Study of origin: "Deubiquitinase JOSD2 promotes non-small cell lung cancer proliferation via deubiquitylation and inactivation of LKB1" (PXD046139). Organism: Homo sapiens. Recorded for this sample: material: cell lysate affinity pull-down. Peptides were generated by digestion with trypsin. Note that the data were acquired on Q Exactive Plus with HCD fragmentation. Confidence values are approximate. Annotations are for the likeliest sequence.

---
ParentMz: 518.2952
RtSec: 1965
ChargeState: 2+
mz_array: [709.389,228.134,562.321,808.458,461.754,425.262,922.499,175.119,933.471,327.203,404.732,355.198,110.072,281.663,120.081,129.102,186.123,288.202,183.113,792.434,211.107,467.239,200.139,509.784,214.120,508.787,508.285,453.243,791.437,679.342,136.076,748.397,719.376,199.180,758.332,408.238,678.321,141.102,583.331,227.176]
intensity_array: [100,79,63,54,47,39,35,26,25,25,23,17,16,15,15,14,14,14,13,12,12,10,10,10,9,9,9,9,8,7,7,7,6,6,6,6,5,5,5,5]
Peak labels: 175.119 y1, 288.202 y2, 425.262 y3, 562.321 y4, 281.663 y4^2, 709.389 y5, 355.198 y5^2, 808.458 y6, 404.732 y6^2, 922.499 y7, 461.754 y7^2, 228.134 b2, 327.203 b3, 408.238 y3-NH3, 791.437 y6-NH3, 453.243 y7-NH3^2, 211.107 b2-NH3, 200.139 a2, 509.784 precursor-NH3^2, 186.123 int(NV-CO), 214.120 int(NV), 110.072 immonium H, 120.081 immonium F
Putative peptide: INVFHHLR
P(correct): 0.99
Modified residues: none | Chemical formula: C48H74N16O10 | Matched intensity: 81% | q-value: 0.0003 | From protein: Cyclin-L1 (CCNL1, Q9UK58) | Residues: 150-157 | Taxon: Homo sapiens | Residues the ladder does not order: none